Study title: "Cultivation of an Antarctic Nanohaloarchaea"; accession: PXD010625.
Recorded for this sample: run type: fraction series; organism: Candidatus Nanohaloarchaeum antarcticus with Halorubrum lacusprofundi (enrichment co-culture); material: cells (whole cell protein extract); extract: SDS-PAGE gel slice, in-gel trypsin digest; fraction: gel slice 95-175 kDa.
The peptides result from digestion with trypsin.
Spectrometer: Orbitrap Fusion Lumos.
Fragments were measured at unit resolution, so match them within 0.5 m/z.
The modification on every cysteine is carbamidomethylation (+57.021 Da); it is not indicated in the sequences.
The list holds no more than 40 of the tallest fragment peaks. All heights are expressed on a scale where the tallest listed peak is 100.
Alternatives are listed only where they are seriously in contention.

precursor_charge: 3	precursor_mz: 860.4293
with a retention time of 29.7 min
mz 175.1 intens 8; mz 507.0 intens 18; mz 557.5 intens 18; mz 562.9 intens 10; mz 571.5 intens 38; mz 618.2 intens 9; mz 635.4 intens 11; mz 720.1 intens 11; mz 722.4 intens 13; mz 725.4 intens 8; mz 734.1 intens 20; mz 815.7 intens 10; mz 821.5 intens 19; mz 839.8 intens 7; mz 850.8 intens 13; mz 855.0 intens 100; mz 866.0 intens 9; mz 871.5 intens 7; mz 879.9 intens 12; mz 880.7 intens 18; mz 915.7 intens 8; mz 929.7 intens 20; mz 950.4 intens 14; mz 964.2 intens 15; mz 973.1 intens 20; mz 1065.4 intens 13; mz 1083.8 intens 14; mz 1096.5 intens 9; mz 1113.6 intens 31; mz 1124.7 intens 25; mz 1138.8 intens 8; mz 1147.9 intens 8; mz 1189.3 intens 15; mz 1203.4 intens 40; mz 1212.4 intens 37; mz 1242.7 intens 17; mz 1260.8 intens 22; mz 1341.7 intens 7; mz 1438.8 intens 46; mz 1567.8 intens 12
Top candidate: RQEVLRTEEPVEYEVSPSFER
ID confidence: 99%
Other contenders: nothing close
Modified residues: none | Mass error: -0.1 ppm | Explained intensity: 70% | Precursor neutral mass: 2578.266 Da
Labelled peaks: 175.1 y1; 507.0 b8²⁺; 557.5 y9²⁺; 571.5 b9²⁺; 635.4 y5; 720.1 y12²⁺; 722.4 y6; 734.1 b12²⁺; 815.7 b13²⁺; 821.5 y7; 839.8 y14-H2O²⁺; 879.9 b14²⁺; 929.7 b15²⁺; 950.4 y8; 964.2 b16-H2O²⁺; 973.1 b16²⁺; 1065.4 b18²⁺; 1083.8 y18²⁺; 1096.5 y9-NH3; 1113.6 y9; 1124.7 b9-NH3; 1138.8 b19²⁺; 1147.9 y19²⁺; 1203.4 b20²⁺; 1212.4 y20²⁺; 1242.7 y10; 1341.7 y11; 1438.8 y12; 1567.8 y13